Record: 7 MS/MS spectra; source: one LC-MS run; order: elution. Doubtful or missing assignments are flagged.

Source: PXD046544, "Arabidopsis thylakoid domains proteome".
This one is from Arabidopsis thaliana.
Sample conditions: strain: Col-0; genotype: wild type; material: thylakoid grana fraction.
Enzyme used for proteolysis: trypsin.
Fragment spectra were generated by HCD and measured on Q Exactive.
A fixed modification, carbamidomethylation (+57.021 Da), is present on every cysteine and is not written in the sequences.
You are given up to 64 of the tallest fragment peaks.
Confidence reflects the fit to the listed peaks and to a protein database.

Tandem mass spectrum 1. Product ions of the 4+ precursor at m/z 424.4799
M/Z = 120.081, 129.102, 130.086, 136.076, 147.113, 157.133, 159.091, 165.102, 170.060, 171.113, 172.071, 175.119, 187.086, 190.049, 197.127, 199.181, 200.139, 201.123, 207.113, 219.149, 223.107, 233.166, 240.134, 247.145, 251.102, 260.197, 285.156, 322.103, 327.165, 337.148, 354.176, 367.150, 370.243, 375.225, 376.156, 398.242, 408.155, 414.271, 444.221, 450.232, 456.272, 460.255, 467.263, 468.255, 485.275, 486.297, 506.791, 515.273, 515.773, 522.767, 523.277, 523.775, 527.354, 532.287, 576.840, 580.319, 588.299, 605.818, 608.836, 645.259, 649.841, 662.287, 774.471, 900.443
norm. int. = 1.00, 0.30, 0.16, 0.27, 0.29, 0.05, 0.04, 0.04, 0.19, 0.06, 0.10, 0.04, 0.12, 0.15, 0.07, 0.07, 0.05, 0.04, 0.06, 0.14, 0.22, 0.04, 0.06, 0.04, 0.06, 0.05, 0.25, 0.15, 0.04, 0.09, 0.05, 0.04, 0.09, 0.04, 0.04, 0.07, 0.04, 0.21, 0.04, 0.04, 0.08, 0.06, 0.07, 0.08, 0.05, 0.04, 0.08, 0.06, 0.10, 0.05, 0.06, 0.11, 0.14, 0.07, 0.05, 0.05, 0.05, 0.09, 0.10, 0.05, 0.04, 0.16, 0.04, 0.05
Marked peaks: {"120.08": "immonium F", "129.10": "y_1-18", "130.09": "y_1-17", "136.08": "immonium Y", "147.11": "y_1", "171.11": "b_2", "285.16": "b_3", "370.24": "a_4", "398.24": "b_4", "467.26": "b_5-18", "468.26": "y_7^2+", "485.28": "b_5", "523.78": "y_8-17^2+", "532.29": "y_8^2+", "588.30": "b_10-18^2+", "605.82": "y_9^2+"}
Call: IGNLSFQNYRP[Oxidation]NKK
How sure: 50%

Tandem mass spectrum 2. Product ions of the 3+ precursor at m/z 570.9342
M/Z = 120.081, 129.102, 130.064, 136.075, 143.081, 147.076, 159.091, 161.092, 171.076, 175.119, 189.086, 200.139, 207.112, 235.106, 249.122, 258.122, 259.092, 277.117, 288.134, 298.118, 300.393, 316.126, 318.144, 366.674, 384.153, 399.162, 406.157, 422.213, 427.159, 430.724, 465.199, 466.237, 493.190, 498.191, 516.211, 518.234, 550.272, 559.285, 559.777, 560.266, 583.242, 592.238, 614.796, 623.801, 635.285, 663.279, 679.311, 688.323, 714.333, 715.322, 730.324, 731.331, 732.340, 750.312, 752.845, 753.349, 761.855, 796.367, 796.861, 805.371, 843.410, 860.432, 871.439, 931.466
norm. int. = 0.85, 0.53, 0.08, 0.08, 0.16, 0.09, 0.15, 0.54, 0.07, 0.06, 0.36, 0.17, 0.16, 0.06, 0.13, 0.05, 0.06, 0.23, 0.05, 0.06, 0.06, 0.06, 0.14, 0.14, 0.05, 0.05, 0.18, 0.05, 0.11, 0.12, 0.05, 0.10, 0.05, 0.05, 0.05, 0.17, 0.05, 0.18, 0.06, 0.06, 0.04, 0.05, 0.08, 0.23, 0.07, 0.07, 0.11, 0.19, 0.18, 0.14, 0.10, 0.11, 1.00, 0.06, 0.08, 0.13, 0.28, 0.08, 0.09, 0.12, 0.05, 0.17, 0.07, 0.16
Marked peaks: no ion series assigned
Call: no peptide assigned

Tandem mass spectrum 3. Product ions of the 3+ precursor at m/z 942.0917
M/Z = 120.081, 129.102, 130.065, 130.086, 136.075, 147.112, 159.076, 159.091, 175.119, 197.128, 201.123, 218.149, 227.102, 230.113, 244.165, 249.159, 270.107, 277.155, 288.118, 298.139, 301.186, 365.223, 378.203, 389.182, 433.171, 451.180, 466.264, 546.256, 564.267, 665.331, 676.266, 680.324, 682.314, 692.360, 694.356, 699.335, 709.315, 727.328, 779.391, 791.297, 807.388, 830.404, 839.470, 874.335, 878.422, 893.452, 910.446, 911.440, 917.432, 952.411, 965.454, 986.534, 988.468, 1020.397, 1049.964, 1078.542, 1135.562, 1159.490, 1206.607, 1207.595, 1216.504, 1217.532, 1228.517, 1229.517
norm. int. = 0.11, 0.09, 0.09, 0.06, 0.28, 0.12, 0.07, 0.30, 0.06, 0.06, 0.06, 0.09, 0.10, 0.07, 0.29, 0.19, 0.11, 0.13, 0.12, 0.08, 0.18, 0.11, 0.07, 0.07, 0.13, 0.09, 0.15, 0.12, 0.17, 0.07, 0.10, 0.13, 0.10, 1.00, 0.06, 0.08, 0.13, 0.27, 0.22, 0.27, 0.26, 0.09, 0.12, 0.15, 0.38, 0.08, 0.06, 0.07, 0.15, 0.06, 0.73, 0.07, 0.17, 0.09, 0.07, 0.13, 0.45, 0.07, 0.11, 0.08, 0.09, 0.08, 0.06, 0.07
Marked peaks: {"120.08": "immonium F", "129.10": "y_1-18", "130.09": "y_1-17", "136.08": "immonium Y", "147.11": "y_1", "159.08": "internal TG", "159.09": "immonium W", "201.12": "y_2-17", "218.15": "y_2", "227.10": "internal PE", "230.11": "internal TAG", "249.16": "a_2", "270.11": "internal PGD", "277.16": "b_2", "288.12": "internal TGE", "365.22": "y_3", "378.20": "b_3", "433.17": "internal YPGD", "451.18": "internal TGEY", "466.26": "y_4", "546.26": "b_5-18", "564.27": "b_5", "692.36": "y_6", "699.34": "a_6", "709.32": "b_6-18", "727.33": "b_6", "807.39": "y_7", "878.42": "y_8", "965.45": "y_9", "1078.54": "y_10", "1135.56": "y_11", "1159.49": "b_10", "1206.61": "y_12", "1216.50": "b_11"}
Call: YLTGEYPGDYGWDTAGLSADPETFAK
How sure: 99%
Cleavages seen: 17 of 25

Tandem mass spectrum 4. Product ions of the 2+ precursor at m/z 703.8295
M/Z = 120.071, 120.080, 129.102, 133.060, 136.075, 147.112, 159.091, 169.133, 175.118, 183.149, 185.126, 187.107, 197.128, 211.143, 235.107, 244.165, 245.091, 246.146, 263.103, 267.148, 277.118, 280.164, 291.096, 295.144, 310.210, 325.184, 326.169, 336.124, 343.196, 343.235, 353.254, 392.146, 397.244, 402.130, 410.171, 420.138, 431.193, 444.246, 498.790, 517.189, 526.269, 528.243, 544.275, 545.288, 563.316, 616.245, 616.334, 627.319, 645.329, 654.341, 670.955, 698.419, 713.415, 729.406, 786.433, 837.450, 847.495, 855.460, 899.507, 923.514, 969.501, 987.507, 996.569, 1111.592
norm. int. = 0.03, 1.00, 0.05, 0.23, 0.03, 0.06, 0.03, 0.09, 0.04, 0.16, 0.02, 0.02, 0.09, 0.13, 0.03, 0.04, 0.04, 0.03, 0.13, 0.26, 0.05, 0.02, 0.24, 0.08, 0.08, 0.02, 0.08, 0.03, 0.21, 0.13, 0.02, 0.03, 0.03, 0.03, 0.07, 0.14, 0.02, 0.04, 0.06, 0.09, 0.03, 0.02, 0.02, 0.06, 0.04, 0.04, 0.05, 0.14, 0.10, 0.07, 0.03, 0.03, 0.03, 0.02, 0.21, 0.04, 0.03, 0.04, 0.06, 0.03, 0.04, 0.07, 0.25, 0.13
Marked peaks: {"120.08": "immonium F", "133.06": "y_1", "169.13": "internal PV-28", "183.15": "internal PL-28", "197.13": "internal PV", "211.14": "internal PL", "246.15": "y_2", "263.10": "a_2", "277.12": "internal FE", "291.10": "b_2", "310.21": "internal PVL", "325.18": "y_3-18", "326.17": "y_3-17", "336.12": "internal SM[Oxidation]T", "343.20": "y_3", "392.15": "a_3", "397.24": "internal PVLS", "402.13": "b_3-18", "420.14": "b_3", "444.25": "y_4", "517.19": "b_4", "544.28": "internal PVLSM[Oxidation]", "645.33": "internal PVLSM[Oxidation]T", "923.51": "y_9-64", "969.50": "y_9-18", "987.51": "y_9"}
Call: [Formyl]-DFEPVLSM[Oxidation]TPLN
How sure: 85%
Cleavages seen: 7 of 11
Source protein: Photosystem II CP43 reaction center protein (psbC, P56778)

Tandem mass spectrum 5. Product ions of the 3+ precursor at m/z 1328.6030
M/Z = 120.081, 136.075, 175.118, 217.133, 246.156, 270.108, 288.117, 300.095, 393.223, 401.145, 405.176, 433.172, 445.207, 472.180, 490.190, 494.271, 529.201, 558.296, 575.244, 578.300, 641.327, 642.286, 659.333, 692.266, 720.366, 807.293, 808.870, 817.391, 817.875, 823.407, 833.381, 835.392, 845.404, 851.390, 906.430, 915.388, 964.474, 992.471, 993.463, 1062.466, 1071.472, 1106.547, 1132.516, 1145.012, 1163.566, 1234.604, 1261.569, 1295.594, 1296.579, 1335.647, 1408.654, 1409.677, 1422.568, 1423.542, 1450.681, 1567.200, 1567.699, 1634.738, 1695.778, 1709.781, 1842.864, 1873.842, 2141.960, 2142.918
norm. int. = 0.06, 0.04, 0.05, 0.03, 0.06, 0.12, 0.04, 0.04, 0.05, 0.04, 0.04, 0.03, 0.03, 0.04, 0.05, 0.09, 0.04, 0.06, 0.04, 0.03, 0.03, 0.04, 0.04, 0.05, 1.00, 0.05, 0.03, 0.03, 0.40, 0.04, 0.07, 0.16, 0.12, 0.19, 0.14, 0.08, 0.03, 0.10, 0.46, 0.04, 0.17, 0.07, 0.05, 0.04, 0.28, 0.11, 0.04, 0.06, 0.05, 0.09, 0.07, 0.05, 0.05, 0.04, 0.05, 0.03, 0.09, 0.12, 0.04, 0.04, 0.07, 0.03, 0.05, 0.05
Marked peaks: {"120.08": "immonium F", "136.08": "immonium Y", "175.12": "y_1", "246.16": "y_2", "270.11": "internal PGD", "288.12": "internal TGE", "393.22": "y_3", "433.17": "internal PGDY", "445.21": "y_8-17^2+", "490.19": "internal W[Oxidation]DTA", "494.27": "y_4", "578.30": "b_5", "692.27": "internal PGDYGW[Oxidation]", "720.37": "y_6", "817.39": "y_7-18", "817.88": "y_15-18^2+", "833.38": "b_8-18", "835.39": "y_7", "851.39": "b_8", "906.43": "y_8", "993.46": "y_9", "1062.47": "y_20-18^2+", "1071.47": "y_20^2+", "1106.55": "y_10", "1145.01": "y_21^2+", "1163.57": "y_11", "1234.60": "y_12", "1295.59": "b_12", "1335.65": "y_13", "1450.68": "y_14", "1567.20": "y_29^2+", "1567.70": "y_29^2+ iso1", "1634.74": "y_15-18", "1695.78": "b_16", "1709.78": "y_16", "1842.86": "b_17"}
Call: YLGPFSGEPPSYLTGEFPGDYGW[Oxidation]DTAGLSADPETFAR
How sure: 60%
Other possibilities: YLGPFSGEPPSYLTGEFP[Oxidation]GDYGWDTAGLSADPETFAR, probability 15%

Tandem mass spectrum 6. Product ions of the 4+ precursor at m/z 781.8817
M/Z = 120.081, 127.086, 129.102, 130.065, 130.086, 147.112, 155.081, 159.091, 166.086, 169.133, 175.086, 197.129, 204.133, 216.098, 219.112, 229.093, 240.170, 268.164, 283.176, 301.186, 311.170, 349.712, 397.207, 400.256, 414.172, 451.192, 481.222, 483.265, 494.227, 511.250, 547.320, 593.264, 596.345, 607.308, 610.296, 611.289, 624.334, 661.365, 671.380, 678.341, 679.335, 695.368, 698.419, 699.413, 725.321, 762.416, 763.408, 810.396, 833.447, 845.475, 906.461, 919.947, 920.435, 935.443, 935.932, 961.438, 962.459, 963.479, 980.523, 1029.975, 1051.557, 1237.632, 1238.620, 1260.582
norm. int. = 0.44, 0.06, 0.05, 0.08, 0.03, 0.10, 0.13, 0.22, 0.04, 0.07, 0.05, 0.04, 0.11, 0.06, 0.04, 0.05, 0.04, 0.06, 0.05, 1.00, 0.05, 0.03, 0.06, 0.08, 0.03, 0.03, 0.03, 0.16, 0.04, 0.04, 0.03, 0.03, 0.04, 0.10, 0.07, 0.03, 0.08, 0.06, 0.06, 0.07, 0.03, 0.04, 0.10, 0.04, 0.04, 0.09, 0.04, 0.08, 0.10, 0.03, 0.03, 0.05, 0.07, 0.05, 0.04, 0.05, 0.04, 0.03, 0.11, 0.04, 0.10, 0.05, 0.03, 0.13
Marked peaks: no ion series assigned
Call: none found

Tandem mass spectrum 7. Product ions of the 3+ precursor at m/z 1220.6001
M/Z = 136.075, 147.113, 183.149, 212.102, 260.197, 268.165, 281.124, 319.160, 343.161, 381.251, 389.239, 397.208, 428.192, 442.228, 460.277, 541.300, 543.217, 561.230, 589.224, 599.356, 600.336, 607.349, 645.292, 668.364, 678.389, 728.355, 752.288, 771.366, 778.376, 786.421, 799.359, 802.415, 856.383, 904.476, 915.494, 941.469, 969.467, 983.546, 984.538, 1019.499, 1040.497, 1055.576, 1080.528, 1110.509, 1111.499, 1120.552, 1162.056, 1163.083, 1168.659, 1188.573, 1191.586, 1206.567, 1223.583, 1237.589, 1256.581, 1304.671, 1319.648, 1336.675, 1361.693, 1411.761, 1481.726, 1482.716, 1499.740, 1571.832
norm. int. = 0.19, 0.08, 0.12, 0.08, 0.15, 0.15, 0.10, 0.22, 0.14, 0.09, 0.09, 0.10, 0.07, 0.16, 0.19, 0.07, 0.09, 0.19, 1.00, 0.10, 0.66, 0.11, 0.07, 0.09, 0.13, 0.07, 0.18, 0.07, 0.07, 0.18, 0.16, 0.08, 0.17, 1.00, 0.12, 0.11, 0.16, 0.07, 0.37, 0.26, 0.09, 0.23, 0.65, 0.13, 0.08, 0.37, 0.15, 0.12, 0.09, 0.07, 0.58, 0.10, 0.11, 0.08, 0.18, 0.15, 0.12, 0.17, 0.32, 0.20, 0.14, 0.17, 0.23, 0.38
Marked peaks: {"136.08": "immonium Y", "147.11": "y_1", "212.10": "internal PGG", "260.20": "y_2", "268.17": "internal GPL", "381.25": "internal PLGL", "389.24": "y_3", "397.21": "internal PLGE", "460.28": "y_4", "561.23": "internal PGGSFD", "607.35": "y_5", "786.42": "y_15^2+", "904.48": "y_8", "1019.50": "y_9", "1120.55": "y_10", "1191.59": "y_11", "1304.67": "y_12", "1361.69": "y_13", "1571.83": "y_15"}
Call: VPGN[Deamidated]GPLGEAEDLLYPGGSFDPLGLATDPEAFAELK selected as M+2
How sure: 90%
Cleavages seen: 12 of 35
Source protein: Chlorophyll a-b binding protein, chloroplastic (At2g34430/T31E10.23, Q9C5R6)